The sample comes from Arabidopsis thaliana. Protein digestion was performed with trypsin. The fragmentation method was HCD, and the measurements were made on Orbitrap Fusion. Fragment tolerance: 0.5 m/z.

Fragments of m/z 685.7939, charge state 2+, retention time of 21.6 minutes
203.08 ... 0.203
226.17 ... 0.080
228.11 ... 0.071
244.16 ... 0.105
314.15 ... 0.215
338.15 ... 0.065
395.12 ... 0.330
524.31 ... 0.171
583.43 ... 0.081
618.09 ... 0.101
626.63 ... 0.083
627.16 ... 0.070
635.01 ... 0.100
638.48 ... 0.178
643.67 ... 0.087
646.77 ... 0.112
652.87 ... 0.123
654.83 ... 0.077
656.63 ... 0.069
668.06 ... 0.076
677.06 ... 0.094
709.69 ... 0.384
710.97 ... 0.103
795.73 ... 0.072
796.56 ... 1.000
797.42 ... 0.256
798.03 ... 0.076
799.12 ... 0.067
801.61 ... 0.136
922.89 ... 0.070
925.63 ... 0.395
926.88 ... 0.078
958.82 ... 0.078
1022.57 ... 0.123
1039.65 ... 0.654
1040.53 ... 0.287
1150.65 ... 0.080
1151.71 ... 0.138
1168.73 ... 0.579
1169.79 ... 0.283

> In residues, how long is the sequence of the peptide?
12 residues in total.

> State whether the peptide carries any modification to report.
Negative.

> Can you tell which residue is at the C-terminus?
R = arginine.

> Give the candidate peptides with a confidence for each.
TTENESANEGYR
Confidence: confident

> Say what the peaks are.
338.15 [y2]; 395.12 [y3]; 524.31 [y4]; 638.48 [y5]; 709.69 [y6]; 796.56 [y7]; 925.63 [y8]; 1039.65 [y9]; 1168.73 [y10]; 203.08 [b2]; 1022.57 [y9-NH3]; 1150.65 [y10-H2O]; 1151.71 [y10-NH3]; 626.63 [y11-H2O^2+]; 314.15 [b3-H2O]; 677.06 [precursor-H2O^2+]; 797.42 [y7 iso1]; 1040.53 [y9 iso1]; 1169.79 [y10 iso1]

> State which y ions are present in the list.
y2, y3, y4, y5, y6, y7, y8, y9 and y10.